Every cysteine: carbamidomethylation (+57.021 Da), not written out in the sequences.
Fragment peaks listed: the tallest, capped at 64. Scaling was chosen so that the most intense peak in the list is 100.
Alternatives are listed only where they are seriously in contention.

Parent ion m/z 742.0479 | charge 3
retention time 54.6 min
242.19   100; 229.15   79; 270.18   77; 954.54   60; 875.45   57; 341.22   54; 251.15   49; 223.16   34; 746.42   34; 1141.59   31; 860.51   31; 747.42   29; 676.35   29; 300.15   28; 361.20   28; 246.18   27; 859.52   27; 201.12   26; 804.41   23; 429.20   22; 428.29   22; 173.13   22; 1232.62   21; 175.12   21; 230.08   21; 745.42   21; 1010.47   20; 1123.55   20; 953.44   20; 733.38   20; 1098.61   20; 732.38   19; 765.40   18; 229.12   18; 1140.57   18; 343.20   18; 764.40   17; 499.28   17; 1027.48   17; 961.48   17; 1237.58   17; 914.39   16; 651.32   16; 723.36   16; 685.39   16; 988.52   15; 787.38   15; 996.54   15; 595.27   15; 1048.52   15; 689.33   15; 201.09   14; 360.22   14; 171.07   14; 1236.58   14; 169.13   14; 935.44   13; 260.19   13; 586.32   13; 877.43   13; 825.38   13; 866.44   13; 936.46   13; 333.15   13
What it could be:
#1 LGELKEQYSTSLAQSEAELK, probability 0.90
Modifications: none
Chemical formula: C96H158N24O36
Calculated mass: 2223.1271 Da
Precursor error: -2.3 ppm
Matched intensity: 20%
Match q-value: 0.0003
Organism: Homo sapiens
Explained peaks: y2-H2O at 242.19; y2 at 260.19; b3 at 300.15; y6 at 676.35; y7-NH3 at 787.38; y7 at 804.41; y8 at 875.45; b8 at 961.48; y9 at 988.52; b9 at 1048.52

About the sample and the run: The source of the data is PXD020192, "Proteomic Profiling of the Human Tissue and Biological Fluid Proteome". The material is from Homo sapiens. Peptides were produced with trypsin as the protease. Instrument: Q Exactive HF; fragmentation: HCD.